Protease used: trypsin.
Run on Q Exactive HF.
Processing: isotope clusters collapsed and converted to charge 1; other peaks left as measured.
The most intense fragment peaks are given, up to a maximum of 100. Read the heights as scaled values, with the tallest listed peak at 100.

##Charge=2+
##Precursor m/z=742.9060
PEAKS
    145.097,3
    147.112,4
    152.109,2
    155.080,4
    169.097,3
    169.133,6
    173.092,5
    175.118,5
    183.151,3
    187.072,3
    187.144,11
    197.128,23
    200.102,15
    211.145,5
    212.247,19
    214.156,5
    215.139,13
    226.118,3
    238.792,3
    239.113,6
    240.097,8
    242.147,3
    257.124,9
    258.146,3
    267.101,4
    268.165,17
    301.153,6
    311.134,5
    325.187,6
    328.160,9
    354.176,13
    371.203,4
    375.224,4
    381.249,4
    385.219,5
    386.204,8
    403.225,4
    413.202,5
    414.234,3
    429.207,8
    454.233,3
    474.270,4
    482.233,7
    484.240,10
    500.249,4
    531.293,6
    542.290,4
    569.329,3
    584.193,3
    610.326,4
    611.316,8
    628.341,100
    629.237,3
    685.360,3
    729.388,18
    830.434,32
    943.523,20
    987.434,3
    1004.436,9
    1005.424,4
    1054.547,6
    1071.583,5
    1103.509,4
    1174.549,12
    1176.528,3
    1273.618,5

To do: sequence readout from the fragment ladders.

From precursor m/z 742.9060 and charge 2+, the neutral mass comes to 1483.797 Da.

y series | from C-terminus | start H2O + H+ (19.018):
y1 147.112: +128.094 = K
y3 403.225: +256.113 = tentatively Q + Q
y4 474.270: +71.045 = A
y5 531.293: +57.023 = G
y6 628.341: +97.048 = P
y7 729.388: +101.047 = T
y8 830.434: +101.046 = T
y9 943.523: +113.089 = L/I
y10 1071.583: +128.060 = Q
Last y ion to MH+: 413.22 = a gap, left open

Beginning at a proton (1.007), read the b ions from the N-terminus:
b2 215.139: +214.132 = maybe L/I + T; order not shown
b4 414.234: +199.095 = maybe A + Q; order not shown
b5 542.290: +128.056 = Q

Combined: <214.132><199.095>QLTTPGA<256.113>K. These steps give only the mass of each gap. Any L could be I.

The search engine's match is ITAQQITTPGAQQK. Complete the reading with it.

IT weighs 214.132, for the gap of 214.132.
AQ weighs 199.096, for the gap of 199.095.
QQ weighs 256.117, for the gap of 256.113.
The whole peptide comes to 1483.799 Da, against 1483.797 measured.

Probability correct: 0.99
Interpreted peaks: int. TA-CO 145.097 | y1 147.112 | int. PG 155.080 | int. TA 173.092 | a2 187.144 | b2-H2O 197.128 | int. AQ 200.102 | int. QI-CO 214.156 | b2 215.139 | int. PGA 226.118 | int. QI 242.147 | int. QQ 257.124 | y2-NH3 258.146 | b3-H2O 268.165 | int. TAQ 301.153 | int. AQQ 328.160 | int. PGAQ 354.176 | y3-H2O 385.219 | y3-NH3 386.204 | y3 403.225 | b4 414.234 | int. TAQQ 429.207 | y4 474.270 | int. PGAQQ 482.233 | y5 531.293 | b5 542.290 | y6-NH3 611.316 | y6 628.341 | y7 729.388 | y8 830.434 | y9 943.523 | y10-NH3 1054.547 | y10 1071.583